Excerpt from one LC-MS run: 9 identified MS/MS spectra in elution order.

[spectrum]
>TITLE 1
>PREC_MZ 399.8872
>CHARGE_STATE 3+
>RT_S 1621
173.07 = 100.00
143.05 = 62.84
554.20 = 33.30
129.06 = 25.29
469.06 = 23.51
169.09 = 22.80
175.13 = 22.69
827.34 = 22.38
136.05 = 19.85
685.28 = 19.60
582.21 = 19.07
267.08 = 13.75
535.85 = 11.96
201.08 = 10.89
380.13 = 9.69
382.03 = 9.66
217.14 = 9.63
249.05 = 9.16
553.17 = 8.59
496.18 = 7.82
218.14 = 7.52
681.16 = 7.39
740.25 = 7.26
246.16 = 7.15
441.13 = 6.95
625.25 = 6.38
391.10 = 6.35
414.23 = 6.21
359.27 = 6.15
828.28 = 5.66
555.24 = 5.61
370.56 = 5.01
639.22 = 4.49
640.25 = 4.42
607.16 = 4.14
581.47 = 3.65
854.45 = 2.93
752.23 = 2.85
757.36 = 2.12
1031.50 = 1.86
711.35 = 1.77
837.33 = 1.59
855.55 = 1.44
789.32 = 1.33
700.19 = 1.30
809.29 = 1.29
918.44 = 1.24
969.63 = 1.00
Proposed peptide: SLGLSDEHIVK
Confidence in the match: 0.99
Annotation:
y_1-H2O	129.06
a_2	173.07
b_2	201.08
y_2	246.16
y_4²⁺	249.05
y_3	359.27
y_6²⁺	370.56
y_7²⁺	414.23
y_4	496.18
y_5	625.25
y_6	740.25
y_7	827.34
y_7 isotope	828.28

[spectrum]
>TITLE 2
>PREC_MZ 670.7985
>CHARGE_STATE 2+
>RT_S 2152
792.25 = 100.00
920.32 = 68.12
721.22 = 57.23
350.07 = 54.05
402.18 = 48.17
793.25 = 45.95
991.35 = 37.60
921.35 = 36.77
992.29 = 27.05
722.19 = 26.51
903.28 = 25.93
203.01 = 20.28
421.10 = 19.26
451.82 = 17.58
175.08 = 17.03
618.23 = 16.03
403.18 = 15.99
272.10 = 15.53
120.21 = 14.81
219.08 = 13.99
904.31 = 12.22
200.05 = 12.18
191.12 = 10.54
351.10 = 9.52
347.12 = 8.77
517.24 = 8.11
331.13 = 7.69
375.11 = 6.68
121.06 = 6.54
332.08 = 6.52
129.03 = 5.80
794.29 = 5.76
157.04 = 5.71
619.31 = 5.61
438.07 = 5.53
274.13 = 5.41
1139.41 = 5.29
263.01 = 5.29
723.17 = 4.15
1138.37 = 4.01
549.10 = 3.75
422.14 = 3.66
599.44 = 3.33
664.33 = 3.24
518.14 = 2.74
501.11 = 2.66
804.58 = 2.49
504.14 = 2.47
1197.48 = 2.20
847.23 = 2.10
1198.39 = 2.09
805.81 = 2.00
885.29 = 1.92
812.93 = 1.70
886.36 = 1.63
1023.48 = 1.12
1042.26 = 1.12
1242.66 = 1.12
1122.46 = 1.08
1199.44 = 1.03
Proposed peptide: SDFAQACTDAGVR
Confidence in the match: 0.99
Annotation:
y_1-H2O	157.04
y_1	175.08
b_2	203.01
y_2	274.13
y_3	331.13
b_3	350.07
b_3 isotope	351.10
y_4	402.18
b_4	421.10
b_4 isotope	422.14
y_9-H2O²⁺	451.82
y_5	517.24
y_5 isotope	518.14
b_5	549.10
y_6	618.23
y_6 isotope	619.31
y_7	721.22
y_7 isotope	722.19
b_7	723.17
y_8	792.25
y_8 isotope	793.25
y_9-NH3	903.28
y_9-NH3 isotope	904.31
y_9	920.32
y_9 isotope	921.35
y_10	991.35

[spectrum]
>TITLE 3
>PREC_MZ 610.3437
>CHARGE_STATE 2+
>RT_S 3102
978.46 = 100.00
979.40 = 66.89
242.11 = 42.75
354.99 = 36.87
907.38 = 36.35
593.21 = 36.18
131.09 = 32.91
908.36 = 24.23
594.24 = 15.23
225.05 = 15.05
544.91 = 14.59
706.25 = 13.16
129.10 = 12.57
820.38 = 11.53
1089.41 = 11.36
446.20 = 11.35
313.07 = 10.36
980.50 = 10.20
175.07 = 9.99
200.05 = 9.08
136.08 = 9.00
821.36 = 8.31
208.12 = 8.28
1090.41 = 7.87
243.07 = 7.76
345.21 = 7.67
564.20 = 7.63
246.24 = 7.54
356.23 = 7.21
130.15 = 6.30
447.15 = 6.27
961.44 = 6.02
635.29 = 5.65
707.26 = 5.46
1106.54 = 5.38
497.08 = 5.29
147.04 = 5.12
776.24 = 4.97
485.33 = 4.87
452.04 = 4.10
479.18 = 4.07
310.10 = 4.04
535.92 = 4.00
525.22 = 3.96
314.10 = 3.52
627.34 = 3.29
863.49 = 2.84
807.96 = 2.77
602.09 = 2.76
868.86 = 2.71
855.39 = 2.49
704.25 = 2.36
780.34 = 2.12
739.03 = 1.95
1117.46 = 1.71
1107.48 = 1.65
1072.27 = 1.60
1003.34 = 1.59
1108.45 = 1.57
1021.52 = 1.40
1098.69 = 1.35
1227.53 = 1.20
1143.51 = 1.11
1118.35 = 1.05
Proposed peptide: LQASNIFTVAR
Confidence in the match: 0.99
Annotation:
y_1	175.07
b_2-NH3	225.05
b_2	242.11
y_2	246.24
b_3	313.07
y_3	345.21
y_4	446.20
b_5-NH3	497.08
y_10-H2O²⁺	544.91
y_5	593.21
y_5 isotope	594.24
b_6	627.34
y_6	706.25
y_6 isotope	707.26
y_7	820.38
y_8	907.38
y_8 isotope	908.36
y_9-NH3	961.44
y_9	978.46
y_9 isotope	979.40
y_10-NH3	1089.41
y_10-NH3 isotope	1090.41
y_10	1106.54
y_10 isotope	1107.48

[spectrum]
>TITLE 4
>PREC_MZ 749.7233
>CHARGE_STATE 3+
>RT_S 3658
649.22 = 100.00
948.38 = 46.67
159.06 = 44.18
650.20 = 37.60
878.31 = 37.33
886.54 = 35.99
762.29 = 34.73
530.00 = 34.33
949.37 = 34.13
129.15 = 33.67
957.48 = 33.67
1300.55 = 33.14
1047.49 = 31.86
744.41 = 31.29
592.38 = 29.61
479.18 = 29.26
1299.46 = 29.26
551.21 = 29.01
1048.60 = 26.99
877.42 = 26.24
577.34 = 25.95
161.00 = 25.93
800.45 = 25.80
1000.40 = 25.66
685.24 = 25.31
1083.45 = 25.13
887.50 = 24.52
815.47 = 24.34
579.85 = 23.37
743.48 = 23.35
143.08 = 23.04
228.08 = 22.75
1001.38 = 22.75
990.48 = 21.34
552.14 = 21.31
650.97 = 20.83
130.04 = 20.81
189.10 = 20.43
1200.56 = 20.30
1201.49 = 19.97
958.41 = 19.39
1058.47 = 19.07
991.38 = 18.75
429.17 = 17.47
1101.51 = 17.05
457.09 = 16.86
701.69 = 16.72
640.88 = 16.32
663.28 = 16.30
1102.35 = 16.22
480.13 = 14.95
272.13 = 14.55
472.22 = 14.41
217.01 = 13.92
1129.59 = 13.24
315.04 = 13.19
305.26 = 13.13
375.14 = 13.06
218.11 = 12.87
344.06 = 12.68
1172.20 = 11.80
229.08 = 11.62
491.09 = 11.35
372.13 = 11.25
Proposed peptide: LRTEEQGADTVVWLGISSSAK
Confidence in the match: 0.99
Annotation:
immonium W	159.06
b_5²⁺	315.04
y_4-NH3	375.14
a_4	472.22
y_5	479.18
b_10²⁺	551.21
y_6 or b_11-NH3²⁺	592.38
y_7	649.22
b_13²⁺	743.48
y_8	762.29
y_9	948.38
y_9 isotope	949.37
b_9	1000.40
y_10	1047.49
y_10 isotope	1048.60
y_20-H2O²⁺	1058.47
b_10-H2O	1083.45
b_10	1101.51
b_11	1200.56
b_12	1299.46

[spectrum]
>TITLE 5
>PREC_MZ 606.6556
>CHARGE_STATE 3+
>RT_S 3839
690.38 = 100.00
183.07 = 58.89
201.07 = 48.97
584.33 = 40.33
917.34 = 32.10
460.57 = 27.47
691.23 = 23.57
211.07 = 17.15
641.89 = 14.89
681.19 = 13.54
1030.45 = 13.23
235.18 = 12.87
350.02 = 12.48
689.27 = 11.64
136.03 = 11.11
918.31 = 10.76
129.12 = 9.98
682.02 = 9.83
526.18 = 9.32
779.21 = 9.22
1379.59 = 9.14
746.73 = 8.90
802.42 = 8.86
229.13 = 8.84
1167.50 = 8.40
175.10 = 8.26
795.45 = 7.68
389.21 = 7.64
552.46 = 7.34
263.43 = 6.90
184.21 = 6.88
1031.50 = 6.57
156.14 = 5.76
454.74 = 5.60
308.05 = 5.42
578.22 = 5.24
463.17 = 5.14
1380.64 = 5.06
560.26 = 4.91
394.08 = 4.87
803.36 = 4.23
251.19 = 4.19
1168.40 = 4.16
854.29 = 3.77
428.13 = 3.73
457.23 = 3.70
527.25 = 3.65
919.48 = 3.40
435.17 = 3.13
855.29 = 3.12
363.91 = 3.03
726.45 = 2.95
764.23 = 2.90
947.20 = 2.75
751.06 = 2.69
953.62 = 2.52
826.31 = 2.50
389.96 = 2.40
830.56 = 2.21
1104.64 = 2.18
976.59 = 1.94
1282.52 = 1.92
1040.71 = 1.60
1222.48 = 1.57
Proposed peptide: EVPIPDHIDIYHLTR
Confidence in the match: 0.99
Annotation:
immonium Y	136.03
y_1	175.10
a_2	201.07
b_2-H2O	211.07
b_2	229.13
b_3-H2O	308.05
y_3	389.21
y_11³⁺	460.57
y_4	526.18
y_4 isotope	527.25
y_9²⁺	584.33
y_10²⁺	641.89
y_11-H2O²⁺	681.19
y_5	689.27
y_11²⁺	690.38
y_12²⁺	746.73
y_13²⁺	795.45
y_6	802.42
y_6 isotope	803.36
y_7	917.34
y_7 isotope	918.31
y_8	1030.45
y_8 isotope	1031.50
y_9	1167.50
y_9 isotope	1168.40
y_10	1282.52
y_11	1379.59
y_11 isotope	1380.64

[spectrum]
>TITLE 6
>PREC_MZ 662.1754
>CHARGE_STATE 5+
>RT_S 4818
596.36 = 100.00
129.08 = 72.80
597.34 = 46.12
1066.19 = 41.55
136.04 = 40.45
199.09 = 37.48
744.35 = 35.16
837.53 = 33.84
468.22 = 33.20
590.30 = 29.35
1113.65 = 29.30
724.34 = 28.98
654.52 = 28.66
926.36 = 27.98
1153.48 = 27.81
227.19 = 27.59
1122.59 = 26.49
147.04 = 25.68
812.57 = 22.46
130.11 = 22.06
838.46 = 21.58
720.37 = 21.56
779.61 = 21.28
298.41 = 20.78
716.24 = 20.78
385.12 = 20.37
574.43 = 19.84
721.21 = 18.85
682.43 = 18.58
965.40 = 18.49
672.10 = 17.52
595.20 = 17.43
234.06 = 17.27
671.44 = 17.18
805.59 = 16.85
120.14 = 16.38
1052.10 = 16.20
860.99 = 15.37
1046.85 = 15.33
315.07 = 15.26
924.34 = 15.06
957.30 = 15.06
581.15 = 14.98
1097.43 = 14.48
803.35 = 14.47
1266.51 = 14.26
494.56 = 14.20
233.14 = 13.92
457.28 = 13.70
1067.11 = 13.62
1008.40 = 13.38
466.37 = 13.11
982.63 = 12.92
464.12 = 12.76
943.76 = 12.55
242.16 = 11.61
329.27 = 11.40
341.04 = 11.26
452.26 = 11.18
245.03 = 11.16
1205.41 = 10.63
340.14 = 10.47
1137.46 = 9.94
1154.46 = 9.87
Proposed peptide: IGILHENFQTLKLEDTFEDIIIKPPVRK
Confidence in the match: 0.90
Annotation:
immonium F	120.14
y_1-H2O	129.08
y_1	147.04
b_4²⁺	199.09
y_5	596.36
y_5 isotope	597.34
y_11²⁺	654.52
y_6	724.34
y_7	837.53
y_7 isotope	838.46
b_8	924.34
y_16²⁺	957.30
b_19-H2O²⁺	1113.65
b_19²⁺	1122.59
b_10	1153.48
b_10 isotope	1154.46
b_11	1266.51

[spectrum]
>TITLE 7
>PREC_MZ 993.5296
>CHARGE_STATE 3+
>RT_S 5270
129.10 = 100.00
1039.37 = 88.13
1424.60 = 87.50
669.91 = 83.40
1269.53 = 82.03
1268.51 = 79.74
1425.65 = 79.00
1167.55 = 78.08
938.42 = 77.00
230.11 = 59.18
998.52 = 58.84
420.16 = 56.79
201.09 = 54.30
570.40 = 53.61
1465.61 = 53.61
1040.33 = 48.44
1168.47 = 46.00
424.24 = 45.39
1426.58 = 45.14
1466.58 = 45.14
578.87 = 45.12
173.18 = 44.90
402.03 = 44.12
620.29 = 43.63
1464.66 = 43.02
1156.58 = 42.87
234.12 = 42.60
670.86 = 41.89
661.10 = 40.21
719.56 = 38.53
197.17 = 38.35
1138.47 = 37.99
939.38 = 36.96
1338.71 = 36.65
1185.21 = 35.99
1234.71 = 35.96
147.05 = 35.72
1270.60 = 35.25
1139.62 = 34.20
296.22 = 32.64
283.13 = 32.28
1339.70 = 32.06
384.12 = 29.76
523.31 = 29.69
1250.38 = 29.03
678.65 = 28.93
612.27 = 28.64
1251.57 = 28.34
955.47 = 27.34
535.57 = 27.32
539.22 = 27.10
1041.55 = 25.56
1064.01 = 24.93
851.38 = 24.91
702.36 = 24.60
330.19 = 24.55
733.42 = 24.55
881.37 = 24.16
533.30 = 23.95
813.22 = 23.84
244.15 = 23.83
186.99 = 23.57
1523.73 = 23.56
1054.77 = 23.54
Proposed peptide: DLTKPSLSLNSISVVGVTQTSCQSLSVSK
Confidence in the match: 0.99
Annotation:
y_1-H2O	129.10
y_1	147.05
a_2	201.09
y_2	234.12
b_3	330.19
y_4	420.16
y_5	533.30
b_10²⁺	535.57
b_11²⁺	578.87
y_6	620.29
b_13²⁺	678.65
y_8	851.38
y_9	938.42
y_9 isotope	939.38
b_9 or y_19²⁺	955.47
y_10	1039.37
y_10 isotope	1040.33
b_11	1156.58
y_11	1167.55
y_11 isotope	1168.47
y_12	1268.51
b_12	1269.53
b_12 isotope	1270.60
y_14	1424.60
y_14 isotope	1425.65
y_15	1523.73

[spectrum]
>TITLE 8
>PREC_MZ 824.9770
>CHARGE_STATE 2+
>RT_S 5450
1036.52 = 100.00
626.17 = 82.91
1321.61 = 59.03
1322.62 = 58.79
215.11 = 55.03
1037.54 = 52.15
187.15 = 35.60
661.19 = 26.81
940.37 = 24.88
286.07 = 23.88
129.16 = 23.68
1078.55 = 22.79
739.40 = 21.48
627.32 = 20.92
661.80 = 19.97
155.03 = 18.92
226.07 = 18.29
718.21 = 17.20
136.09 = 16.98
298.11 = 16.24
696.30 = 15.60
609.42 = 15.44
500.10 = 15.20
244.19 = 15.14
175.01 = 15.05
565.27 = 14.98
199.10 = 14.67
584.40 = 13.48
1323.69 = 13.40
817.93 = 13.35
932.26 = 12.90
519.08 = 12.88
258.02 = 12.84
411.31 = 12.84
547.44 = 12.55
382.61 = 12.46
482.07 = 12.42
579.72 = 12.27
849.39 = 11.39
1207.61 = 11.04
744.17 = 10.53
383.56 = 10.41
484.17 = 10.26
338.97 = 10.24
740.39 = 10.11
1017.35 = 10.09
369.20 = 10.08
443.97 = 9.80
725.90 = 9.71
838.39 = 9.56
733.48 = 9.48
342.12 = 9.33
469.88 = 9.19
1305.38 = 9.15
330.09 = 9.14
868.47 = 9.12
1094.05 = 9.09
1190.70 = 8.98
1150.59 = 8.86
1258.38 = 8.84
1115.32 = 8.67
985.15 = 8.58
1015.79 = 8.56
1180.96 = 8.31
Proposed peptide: TIIPGMPTVIPPGLSR
Confidence in the match: 0.99
Annotation:
y_1	175.01
a_2	187.15
b_2	215.11
b_5	482.07
y_11²⁺	584.40
y_6	626.17
y_6 isotope	627.32
y_7	739.40
y_7 isotope	740.39
y_8	838.39
y_10	1036.52
y_10 isotope	1037.54
y_11-NH3	1150.59
y_12-NH3	1207.61
y_13	1321.61
y_13 isotope	1322.62

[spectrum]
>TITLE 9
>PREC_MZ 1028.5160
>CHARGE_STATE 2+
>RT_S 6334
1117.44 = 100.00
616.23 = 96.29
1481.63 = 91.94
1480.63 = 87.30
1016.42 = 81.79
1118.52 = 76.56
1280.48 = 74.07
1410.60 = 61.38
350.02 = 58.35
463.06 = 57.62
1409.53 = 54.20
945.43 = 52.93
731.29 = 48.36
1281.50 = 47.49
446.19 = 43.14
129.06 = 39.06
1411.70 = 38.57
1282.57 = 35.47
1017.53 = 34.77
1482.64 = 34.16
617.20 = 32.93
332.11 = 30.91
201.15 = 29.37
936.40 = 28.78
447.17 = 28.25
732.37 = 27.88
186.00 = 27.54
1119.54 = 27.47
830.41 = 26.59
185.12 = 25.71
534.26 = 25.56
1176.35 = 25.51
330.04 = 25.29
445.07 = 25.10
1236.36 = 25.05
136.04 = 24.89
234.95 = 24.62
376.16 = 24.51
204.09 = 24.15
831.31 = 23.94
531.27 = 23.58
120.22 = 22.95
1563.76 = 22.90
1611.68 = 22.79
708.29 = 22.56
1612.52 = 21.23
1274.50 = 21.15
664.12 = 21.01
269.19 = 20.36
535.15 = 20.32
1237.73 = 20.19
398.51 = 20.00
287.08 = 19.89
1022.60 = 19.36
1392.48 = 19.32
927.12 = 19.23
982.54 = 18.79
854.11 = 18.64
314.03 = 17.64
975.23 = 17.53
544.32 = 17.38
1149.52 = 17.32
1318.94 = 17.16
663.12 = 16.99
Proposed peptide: ISFDLAEYTADVDGLGTLR
Confidence in the match: 0.99
Annotation:
immonium Y	136.04
b_2	201.15
b_3-H2O	330.04
b_4-H2O	445.07
y_4	446.19
b_4	463.06
y_6	616.23
y_6 isotope	617.20
y_7	731.29
y_7 isotope	732.37
y_8	830.41
y_9	945.43
y_10	1016.42
y_10 isotope	1017.53
y_11	1117.44
y_11 isotope	1118.52
y_12	1280.48
y_12 isotope	1281.50
y_13-NH3	1392.48
y_13	1409.53
y_14	1480.63
y_14 isotope	1481.63

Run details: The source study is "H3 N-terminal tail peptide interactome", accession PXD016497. The material is from Xenopus laevis. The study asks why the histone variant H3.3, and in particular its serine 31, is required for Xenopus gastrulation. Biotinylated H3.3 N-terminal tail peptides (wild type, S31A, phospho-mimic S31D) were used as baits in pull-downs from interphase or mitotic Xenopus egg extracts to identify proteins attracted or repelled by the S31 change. Recorded for this sample: material: egg extract; extract: biotinylated H3.3 N-terminal tail peptide pull-down, streptavidin beads. The digesting enzyme was trypsin. Fragmentation was carried out by HCD, with Orbitrap Fusion as the instrument. MS2 resolution: low (0.5 m/z tolerance).